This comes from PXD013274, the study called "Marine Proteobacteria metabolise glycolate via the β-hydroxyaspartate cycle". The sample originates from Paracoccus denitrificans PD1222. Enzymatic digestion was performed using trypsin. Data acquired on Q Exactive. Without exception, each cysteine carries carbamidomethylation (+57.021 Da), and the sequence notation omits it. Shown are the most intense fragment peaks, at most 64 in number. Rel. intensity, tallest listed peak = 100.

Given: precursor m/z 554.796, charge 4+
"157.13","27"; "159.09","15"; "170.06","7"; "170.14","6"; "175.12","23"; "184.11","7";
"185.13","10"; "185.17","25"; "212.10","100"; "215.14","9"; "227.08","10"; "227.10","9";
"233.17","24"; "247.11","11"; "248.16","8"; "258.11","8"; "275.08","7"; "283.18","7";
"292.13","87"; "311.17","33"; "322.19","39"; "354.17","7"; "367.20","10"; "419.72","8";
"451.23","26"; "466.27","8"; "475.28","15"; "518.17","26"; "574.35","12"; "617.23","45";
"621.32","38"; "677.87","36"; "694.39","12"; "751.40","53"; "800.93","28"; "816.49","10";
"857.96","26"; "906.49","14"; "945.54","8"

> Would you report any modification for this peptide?
No modifications to list.

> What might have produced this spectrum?
1) SGFIPNVFLTLAHRPDEFR: very strong, 99%

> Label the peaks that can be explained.
175.12 → y1
322.19 → y2
451.23 → y3
621.32 → y10^2+
677.87 → y11^2+
751.40 → y12^2+
800.93 → y13^2+
857.96 → y14^2+
292.13 → b3
157.13 → int. LA-CO
184.11 → int. PN-CO
185.13 → int. LA
212.10 → int. PN
215.14 → int. LT
311.17 → int. PNV

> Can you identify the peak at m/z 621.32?
The peak at m/z 621.32 comes from y10^2+, that is, the last 10 residues (TLAHRPDEFR), charge 2+.

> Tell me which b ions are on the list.
b3.

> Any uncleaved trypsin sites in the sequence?
No.